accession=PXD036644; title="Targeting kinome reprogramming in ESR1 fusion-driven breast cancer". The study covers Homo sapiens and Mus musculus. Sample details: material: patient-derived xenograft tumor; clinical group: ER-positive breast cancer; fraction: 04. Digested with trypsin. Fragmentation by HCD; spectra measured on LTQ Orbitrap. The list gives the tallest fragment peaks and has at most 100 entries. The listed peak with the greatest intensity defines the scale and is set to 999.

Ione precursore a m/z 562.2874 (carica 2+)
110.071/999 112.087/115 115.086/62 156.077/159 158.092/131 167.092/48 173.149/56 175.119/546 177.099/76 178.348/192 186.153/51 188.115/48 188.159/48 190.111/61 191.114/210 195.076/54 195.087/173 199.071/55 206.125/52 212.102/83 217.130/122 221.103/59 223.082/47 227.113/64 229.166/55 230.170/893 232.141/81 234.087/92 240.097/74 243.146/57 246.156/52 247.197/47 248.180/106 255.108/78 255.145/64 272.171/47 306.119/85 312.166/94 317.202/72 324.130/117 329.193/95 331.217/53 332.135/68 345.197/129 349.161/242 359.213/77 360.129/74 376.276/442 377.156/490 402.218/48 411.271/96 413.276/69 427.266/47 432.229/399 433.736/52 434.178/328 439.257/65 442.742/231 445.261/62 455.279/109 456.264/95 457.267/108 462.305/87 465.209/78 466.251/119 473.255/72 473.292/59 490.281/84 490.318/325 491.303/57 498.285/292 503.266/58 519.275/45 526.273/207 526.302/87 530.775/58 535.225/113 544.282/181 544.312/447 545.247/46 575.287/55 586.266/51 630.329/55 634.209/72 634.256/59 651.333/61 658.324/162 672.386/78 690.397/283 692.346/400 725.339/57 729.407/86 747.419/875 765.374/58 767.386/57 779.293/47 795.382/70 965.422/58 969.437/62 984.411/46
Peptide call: [TMT6plex]-SDPEHPGR (prob. 98%)
Modified residues: a TMT 6/10/11-plex tag on the N-terminus
Formula: C44[13C]4H75N14[15N]O16
Theoretical neutral mass: 1122.5621 Da
Precursor mass error: -1.6 ppm
Explained intensity: 31%
Bond coverage: 6 of 7
Stretches of unproven order: P3-E4
Labelled peaks: 175.119 (y1+), 232.141 (y2+), 329.193 (y3+), 466.251 (y4+), 692.346 (y6+), 317.202 (b1+), 432.229 (b2+), 658.324 (b4+), 795.382 (b5+), 158.092 (y1-NH3+), 312.166 (y3-NH3+), 630.329 (a4+), 767.386 (a5+), 110.071 (imm H), 112.087 (imm R-NH3), 230.170 (whole tag)